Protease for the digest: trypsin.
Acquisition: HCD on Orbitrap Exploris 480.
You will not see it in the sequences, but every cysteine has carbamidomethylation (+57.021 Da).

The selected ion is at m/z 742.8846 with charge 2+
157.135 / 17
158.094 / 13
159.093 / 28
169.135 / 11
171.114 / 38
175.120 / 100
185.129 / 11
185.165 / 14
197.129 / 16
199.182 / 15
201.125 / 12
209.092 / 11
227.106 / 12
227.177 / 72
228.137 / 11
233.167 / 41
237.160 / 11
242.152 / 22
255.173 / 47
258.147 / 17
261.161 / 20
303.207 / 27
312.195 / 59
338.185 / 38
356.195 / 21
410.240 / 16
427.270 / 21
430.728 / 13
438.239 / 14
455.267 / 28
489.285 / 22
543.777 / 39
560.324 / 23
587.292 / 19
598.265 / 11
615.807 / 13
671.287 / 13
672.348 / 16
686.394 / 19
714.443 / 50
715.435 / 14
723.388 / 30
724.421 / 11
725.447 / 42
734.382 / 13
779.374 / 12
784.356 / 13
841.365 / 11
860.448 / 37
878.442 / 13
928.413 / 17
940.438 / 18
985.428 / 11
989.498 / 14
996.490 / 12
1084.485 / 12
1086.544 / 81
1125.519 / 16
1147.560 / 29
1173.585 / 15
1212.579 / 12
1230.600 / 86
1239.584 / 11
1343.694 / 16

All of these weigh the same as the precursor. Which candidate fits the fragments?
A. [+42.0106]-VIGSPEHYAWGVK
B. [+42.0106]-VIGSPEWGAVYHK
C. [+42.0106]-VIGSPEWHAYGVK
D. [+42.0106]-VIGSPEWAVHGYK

It is A, [+42.0106]-VIGSPEHYAWGVK. Count the b and y ions that match: 19 for A, 13 for B, 15 for C and 13 for D.

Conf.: probable, 85%
Fragment ions:
303.207: y3
489.285: y4
560.324: y5
723.388: y6
860.448: y7
430.728: y7 2+
989.498: y8
1086.544: y9
543.777: y9 2+
1173.585: y10
587.292: y10 2+
1230.600: y11
615.807: y11 2+
1343.694: y12
672.348: y12 2+
255.173: b2
312.195: b3
996.490: b9
1239.584: b11
1212.579: y11-H2O
237.160: b2-H2O
227.177: a2
171.114: internal IG
209.092: internal PE-H2O
227.106: internal PE
258.147: internal IGS
598.265: internal PEHYA
159.093: W immonium